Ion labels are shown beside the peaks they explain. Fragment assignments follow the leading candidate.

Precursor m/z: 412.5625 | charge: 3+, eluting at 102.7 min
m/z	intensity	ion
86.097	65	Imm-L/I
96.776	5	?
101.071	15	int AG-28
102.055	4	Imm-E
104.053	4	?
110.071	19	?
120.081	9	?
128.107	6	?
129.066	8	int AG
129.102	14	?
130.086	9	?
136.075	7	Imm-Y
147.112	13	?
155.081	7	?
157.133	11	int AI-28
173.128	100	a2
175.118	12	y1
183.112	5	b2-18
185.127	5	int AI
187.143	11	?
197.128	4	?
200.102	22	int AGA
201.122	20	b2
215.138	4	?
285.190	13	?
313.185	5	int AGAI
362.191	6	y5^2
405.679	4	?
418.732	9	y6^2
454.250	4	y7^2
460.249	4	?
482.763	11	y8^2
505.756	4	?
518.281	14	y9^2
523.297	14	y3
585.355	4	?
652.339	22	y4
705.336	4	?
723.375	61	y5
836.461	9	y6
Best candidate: TVAGAIAEYK(cam)R (medium)

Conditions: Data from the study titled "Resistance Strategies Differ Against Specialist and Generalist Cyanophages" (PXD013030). The digest was prepared with trypsin. How were the spectra acquired? On Q Exactive, using HCD.